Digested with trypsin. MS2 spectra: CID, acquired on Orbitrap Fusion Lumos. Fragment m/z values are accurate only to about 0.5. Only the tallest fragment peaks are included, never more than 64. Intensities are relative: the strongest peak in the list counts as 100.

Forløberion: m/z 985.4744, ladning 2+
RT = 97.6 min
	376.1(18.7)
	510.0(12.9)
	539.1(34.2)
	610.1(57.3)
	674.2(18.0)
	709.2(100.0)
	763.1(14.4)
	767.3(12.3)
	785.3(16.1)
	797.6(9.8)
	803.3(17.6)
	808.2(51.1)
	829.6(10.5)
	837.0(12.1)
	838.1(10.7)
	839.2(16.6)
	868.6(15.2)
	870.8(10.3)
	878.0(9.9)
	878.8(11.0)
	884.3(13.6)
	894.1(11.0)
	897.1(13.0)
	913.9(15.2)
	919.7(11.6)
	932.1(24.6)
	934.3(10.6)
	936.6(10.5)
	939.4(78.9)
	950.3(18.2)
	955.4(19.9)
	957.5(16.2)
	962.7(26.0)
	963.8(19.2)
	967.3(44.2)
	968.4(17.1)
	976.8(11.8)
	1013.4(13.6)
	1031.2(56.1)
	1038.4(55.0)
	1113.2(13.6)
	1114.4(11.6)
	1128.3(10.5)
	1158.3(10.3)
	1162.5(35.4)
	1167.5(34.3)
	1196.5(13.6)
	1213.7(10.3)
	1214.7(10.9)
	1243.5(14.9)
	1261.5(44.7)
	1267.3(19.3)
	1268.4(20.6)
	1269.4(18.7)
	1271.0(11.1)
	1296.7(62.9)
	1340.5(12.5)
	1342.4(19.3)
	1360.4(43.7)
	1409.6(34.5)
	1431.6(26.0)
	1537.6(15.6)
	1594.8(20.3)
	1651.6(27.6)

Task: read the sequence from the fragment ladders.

The precursor, m/z 985.4744 with charge state 2+, has neutral mass 1968.934 Da.

y ions: C-terminus first, starting mass water plus a proton (19.018):
y(n) 376.1: +357.1 = a gap that could be C(+125.05) + E
y(n) 539.1: +163.0 = Y
y(n) 610.1: +71.0 = A
y(n) 709.2: +99.1 = V
y(n) 808.2: +99.0 = V
y(n) 939.4: +131.2 = M
y(n) 1038.4: +99.0 = V
y(n) 1167.5: +129.1 = E
y(n) 1296.7: +129.2 = E
y(n) 1409.6: +112.9 = L/I
y(n) 1537.6: +128.0 = K/Q
Interval from the last y ion to the full peptide (MH+): 432.3 = a gap (residues unknown)

b series, read from the N-terminus, starting from a proton (1.007):
b(n) 674.2: +673.2 = a gap (residues unknown)
b(n) 803.3: +129.1 = E
b(n) 932.1: +128.8 = E
b(n) 1031.2: +99.1 = V
b(n) 1162.5: +131.3 = M
b(n) 1261.5: +99.0 = V
b(n) 1360.4: +98.9 = V
b(n) 1431.6: +71.2 = A
b(n) 1594.8: +163.2 = Y
b(n) 1651.6: +56.8 = G
Interval from the last b ion to the full peptide (MH+ less H2O): 300.3 = a gap that could be H + Y, or N + W

Combined: [432.3 Da](K/Q)LEEVMVVAYG[300.3 Da]. These steps give only the mass of each gap. Mass does not tell L from I, so L stands for either.

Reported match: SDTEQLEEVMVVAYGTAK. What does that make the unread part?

432.3 Da is SDTE, whose residues add up to 432.149.
300.3 Da is TAK, whose residues add up to 300.180.
Total: 1968.935 Da calculated, 1968.934 Da from the precursor.

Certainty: 99%
Identified fragments: y4 = 376.1, y5 = 539.1, y6 = 610.1, b6 = 674.2, y7 = 709.2, b7-H2O = 785.3, b7 = 803.3, y8 = 808.2, y16++ = 884.3, b8 = 932.1, y9 = 939.4, b9-H2O = 1013.4, b9 = 1031.2, y10 = 1038.4, b10 = 1162.5, y11 = 1167.5, b11-H2O = 1243.5, b11 = 1261.5, y12 = 1296.7, b12-H2O = 1342.4, b12 = 1360.4, y13 = 1409.6, b13 = 1431.6, y14 = 1537.6, b14 = 1594.8, b15 = 1651.6